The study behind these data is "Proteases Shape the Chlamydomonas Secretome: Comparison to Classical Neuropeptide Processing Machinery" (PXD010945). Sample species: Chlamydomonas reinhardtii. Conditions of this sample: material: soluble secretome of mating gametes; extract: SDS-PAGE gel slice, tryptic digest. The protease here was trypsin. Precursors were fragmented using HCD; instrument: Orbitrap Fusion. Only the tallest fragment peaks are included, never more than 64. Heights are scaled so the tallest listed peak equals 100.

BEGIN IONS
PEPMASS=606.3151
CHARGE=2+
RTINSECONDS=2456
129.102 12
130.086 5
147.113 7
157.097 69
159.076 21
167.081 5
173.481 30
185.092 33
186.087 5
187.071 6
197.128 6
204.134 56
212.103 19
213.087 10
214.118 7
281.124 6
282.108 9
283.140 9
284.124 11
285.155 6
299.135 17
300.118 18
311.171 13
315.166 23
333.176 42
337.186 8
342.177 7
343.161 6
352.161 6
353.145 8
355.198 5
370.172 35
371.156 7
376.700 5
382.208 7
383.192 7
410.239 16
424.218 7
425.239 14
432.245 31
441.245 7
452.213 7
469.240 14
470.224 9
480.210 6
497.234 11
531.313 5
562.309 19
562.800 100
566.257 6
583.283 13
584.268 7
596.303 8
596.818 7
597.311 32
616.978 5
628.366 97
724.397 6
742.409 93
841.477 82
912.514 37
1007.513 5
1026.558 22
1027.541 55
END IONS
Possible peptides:
1. SPN(deam)AVNPVVEGK	fair
2. SPNAVNPVVEGK picked at isotope +1	speculative
Either deamidation, or the instrument picked a heavier isotope.
Measured neutral mass: 1210.616 Da
Identified fragments for the leading candidate:
- 147.113: y1 +K
- 204.134: y2 +G
- 333.176: y3 +E
- 432.245: y4 +V
- 531.313: y5 +V
- 628.366: y6 +P
- 742.409: y7 +N
- 841.477: y8 +V
- 912.514: y9 +A
- 1027.541: y10 +N(deam)
- 562.800: y11^2+ +P
- 185.092: b2 +SP
- 300.118: b3 +N(deam)
- 371.156: b4 +A
- 470.224: b5 +V
- 584.268: b6 +N
- 129.102: y1-18
- 130.086: y1-17
- 315.166: y3-18
- 724.397: y7-18
- 167.081: b2-18
- 282.108: b3-18
- 353.145: b4-18
- 452.213: b5-18
- 566.257: b6-18
- 157.097: a2
- 343.161: a4
- 597.311: parent-18^2+
- 159.076: int N(deam)A-28
- 187.071: int N(deam)A
- 197.128: int PV
- 212.103: int NP
- 213.087: int PN(deam)
- 214.118: int VN
- 284.124: int PN(deam)A
- 285.155: int AVN
- 311.171: int VNP
- 382.208: int AVNP
- 383.192: int PN(deam)AV
- 410.239: int VNPV
- 425.239: int PVVE
- 497.234: int PN(deam)AVN